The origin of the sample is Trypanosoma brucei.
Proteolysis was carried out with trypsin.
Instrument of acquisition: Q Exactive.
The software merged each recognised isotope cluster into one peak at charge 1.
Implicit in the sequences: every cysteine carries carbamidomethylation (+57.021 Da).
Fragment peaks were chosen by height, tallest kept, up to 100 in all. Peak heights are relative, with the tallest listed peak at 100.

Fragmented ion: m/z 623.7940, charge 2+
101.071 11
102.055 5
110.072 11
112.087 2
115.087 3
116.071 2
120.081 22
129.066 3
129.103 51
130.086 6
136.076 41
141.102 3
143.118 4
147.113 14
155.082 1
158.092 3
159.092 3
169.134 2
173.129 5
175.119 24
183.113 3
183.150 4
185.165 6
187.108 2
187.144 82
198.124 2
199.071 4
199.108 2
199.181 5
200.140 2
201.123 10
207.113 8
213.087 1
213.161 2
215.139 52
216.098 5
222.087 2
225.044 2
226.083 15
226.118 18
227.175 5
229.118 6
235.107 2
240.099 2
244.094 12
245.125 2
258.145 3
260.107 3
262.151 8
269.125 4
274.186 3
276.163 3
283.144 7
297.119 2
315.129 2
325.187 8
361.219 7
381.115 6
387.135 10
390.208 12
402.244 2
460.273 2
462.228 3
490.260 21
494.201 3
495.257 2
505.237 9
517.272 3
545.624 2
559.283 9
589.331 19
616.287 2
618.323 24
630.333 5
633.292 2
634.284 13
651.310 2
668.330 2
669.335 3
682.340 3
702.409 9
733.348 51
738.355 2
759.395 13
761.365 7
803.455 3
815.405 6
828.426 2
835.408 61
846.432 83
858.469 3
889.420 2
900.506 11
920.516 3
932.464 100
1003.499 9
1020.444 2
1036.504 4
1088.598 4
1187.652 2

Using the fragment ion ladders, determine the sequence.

With m/z 623.7940 and charge 2+, the precursor has a neutral mass of 1245.573 Da.

Here is the y series, read from the C-terminus and starting from water plus a proton (19.018):
y1 175.119: +156.101 = R
y2 274.186: +99.067 = V
y3 460.273: +186.087 = W
y5 738.355: +278.082 = a gap, perhaps D + Y, or M + M(+15.99)
y6 835.408: +97.053 = P
y7 932.464: +97.056 = P
y8 1003.499: +71.035 = A
Last y ion to MH+: 243.08 = a gap, perhaps D + Q, or E + N, or G + W

b series, N-terminal residue first, counted from a proton (1.007):
b2 244.094: +243.087 = a gap, perhaps D + Q, or E + N, or G + W
b3 315.129: +71.035 = A

Putting the steps together: <243.087>APP<278.082>WVR. This is not a full sequence.

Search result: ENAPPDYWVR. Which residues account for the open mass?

243.087: EN, 243.086 by calculation
278.082: DY, 278.090 by calculation
Whole peptide: calculated 1245.578 Da, measured 1245.573.

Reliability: 0.99
Peak assignments:
- 175.119: y1
- 274.186: y2
- 460.273: y3
- 738.355: y5
- 835.408: y6
- 932.464: y7
- 1003.499: y8
- 559.283: y9^2
- 244.094: b2
- 315.129: b3
- 158.092: y1-NH3
- 226.083: b2-H2O
- 297.119: b3-H2O
- 102.055: a1
- 216.098: a2
- 112.087: immonium R-NH3
- 136.076: immonium Y
- 159.092: immonium W